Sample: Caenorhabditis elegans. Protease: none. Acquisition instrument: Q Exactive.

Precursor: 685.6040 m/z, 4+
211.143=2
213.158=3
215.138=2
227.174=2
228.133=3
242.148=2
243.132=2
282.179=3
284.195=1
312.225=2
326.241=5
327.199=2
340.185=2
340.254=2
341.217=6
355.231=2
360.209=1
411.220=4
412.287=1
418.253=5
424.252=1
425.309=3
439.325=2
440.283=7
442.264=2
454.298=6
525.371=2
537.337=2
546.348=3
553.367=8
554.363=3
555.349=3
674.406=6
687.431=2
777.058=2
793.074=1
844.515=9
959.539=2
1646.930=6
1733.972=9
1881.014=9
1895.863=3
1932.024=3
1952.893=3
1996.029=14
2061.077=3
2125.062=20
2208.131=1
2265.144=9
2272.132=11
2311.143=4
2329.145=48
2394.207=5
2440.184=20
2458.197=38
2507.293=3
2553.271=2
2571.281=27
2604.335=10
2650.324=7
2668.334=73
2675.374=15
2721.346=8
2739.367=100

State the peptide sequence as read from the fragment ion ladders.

Charge 4+ and m/z 685.6040 put the neutral mass of the precursor at 2738.387 Da.

Start at 19.018 (water plus a proton) and follow the y series from the C-terminus:
y? 418.253: +399.235 = a stretch that the mass alone does not identify
y? 546.348: +128.095 = K
y? 674.406: +128.058 = Q
y? 844.515: +170.109 = perhaps A + V, or G + L/I (order unknown)
y? 959.539: +115.024 = D
y? 1646.930: +687.391 = a stretch that the mass alone does not identify
y? 1733.972: +87.042 = S
y? 1881.014: +147.042 = M(+15.99)
y? 1996.029: +115.015 = D
y? 2125.062: +129.033 = E
y? 2272.132: +147.070 = F
y? 2329.145: +57.013 = G
y? 2458.197: +129.052 = E
y? 2571.281: +113.084 = L/I
y? 2668.334: +97.053 = P
Subtract the last y ion from the whole peptide (MH+): 71.06 = A

For the b series, read from the N-terminus and start from a proton (1.007):
b? 282.179: +281.172 = a stretch that the mass alone does not identify
b? 411.220: +129.041 = E
b? 1895.863: +1484.643 = a stretch that the mass alone does not identify
b? 1952.893: +57.030 = G

From b 1952.893, y 674.406 and the neutral mass: 113.10 = L/I

These singly charged ions give only part of the sequence: APLEGFEDM(+15.99)S[687.391 Da]DGLQK[399.235 Da]. L stands for leucine or isoleucine, which have the same mass.

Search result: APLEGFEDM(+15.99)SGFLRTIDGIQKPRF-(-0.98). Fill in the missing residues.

687.391 = GFLRTI (calculated 687.407)
399.235 = PRF-(-0.98) (calculated 399.238)
Total: 2738.385 Da calculated, 2738.387 Da from the precursor.

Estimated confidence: 99%
Fragment assignments: 211.143 -> internal PL, 215.138 -> internal TI, 242.148 -> internal IQ, 243.132 -> internal LE, 282.179 -> b3, 340.185 -> internal PLE, 411.220 -> b4, 418.253 -> y3, 546.348 -> y4, 674.406 -> y5, 777.058 -> y20^3, 844.515 -> y7, 959.539 -> y8, 1646.930 -> y14, 1733.972 -> y15, 1881.014 -> y16, 1895.863 -> b17, 1932.024 -> y17-CH4SO, 1952.893 -> b18, 1996.029 -> y17, 2061.077 -> y18-CH4SO, 2125.062 -> y18, 2208.131 -> y19-CH4SO, 2272.132 -> y19, 2311.143 -> y20-H2O, 2329.145 -> y20, 2394.207 -> y21-CH4SO, 2440.184 -> y21-H2O, 2458.197 -> y21, 2507.293 -> y22-CH4SO, 2553.271 -> y22-H2O, 2571.281 -> y22, 2604.335 -> y23-CH4SO, 2650.324 -> y23-H2O, 2668.334 -> y23, 2739.367 -> prec